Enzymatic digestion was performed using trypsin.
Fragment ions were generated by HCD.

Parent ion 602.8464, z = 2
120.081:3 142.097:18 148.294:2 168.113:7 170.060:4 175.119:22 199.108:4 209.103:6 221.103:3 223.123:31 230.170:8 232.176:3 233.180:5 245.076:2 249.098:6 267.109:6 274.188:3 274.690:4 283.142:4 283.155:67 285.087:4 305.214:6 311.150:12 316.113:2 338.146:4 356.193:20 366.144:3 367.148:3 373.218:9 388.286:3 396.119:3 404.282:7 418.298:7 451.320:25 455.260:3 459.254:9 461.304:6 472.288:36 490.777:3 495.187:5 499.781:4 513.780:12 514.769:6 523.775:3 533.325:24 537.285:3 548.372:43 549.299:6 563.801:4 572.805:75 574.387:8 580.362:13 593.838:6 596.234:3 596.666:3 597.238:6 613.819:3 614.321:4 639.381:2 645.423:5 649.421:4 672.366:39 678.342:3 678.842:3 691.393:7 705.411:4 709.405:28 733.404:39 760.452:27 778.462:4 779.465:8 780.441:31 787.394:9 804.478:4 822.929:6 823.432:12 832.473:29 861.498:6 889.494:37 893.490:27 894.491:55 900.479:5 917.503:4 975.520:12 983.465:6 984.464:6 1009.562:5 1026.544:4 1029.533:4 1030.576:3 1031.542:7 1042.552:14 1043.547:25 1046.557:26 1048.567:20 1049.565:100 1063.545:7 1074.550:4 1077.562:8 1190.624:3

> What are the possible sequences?
(tmtpro)-LDAEVPTR
Conf.: 0.85

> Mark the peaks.
y1+ at 175.119, y3+ at 373.218, y4+ at 472.288, y6+ at 672.366, y7+ at 787.394, b1+ at 418.298, b2+ at 533.325, b4+ at 733.404, b5+ at 832.473, b7+ at 1030.576, y3-NH3+ at 356.193, y4-NH3+ at 455.260, a4+ at 705.411, a5+ at 804.478, prec-H2O++ at 593.838, cleaved tag at 305.214

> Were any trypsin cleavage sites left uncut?
Missed sites: 0.

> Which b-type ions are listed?
b1, b2, b4, b5 and b7.

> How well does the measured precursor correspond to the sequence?
Calc. m/z 602.8465, error -0.1 ppm.